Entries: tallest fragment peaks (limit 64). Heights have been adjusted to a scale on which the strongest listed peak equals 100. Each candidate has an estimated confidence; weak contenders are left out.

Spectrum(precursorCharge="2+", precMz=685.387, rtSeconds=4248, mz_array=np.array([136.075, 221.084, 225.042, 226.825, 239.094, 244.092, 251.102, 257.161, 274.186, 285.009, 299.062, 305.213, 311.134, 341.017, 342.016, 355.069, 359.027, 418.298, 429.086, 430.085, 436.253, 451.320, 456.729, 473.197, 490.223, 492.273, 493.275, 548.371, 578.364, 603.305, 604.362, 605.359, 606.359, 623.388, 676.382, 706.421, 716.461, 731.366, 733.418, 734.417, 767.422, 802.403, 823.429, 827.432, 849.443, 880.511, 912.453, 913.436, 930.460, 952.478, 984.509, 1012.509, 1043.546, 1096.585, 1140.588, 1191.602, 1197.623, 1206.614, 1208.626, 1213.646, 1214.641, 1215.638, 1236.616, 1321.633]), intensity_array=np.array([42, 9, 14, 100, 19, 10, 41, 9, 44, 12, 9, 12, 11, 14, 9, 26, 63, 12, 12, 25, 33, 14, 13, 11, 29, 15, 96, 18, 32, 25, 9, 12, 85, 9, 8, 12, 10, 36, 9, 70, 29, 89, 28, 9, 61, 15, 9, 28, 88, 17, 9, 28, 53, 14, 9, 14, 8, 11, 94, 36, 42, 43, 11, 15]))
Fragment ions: 136.075 is Y immonium, 257.161 is y2-NH3, 274.186 is y2, 305.213 is tag ion, 418.298 is b1, 604.362 is b3, 676.382 is precursor-H2O++, 767.422 is b4, 823.429 is y7, 880.511 is b5, 952.478 is y8, 1096.585 is b7
Likeliest peptide: [TMTpro]-IQ[Deamidated]GYLSEVR, 80%
Neutral mass: 1368.759 Da

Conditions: The sample was digested using trypsin. Data were collected on Orbitrap Fusion Lumos.